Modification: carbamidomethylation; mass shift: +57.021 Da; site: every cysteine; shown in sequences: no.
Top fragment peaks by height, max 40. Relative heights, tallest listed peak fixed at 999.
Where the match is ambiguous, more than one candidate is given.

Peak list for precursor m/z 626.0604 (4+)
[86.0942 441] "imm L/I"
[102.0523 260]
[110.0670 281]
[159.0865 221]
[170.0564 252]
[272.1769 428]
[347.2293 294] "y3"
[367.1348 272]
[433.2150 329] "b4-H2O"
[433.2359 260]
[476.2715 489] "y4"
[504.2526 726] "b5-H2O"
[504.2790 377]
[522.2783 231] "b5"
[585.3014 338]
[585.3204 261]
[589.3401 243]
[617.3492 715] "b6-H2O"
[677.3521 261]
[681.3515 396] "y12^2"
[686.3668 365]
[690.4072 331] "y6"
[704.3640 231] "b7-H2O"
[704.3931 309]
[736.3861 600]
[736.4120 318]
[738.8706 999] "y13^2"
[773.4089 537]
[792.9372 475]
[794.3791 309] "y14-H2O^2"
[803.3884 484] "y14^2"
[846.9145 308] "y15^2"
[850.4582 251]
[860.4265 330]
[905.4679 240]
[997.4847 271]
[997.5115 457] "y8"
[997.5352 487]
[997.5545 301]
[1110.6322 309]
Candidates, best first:
  EAIHALSSSEDGGHIFCTLESLK	fairly high, 90%
Modified residues: only the fixed ones; Calculated monoisotopic mass: 2500.1904 Da; Share of listed intensity explained: 45%; Bonds covered: 9 of 22; Precursor neutral mass: 2500.212 Da

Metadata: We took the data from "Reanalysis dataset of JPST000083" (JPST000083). Origin (species): Homo sapiens. Conditions of this sample: strain: 414C2 induced pluripotent stem cell line; material: cells. Protein cleavage by trypsin. Measurements were performed with TripleTOF 5600 as the instrument.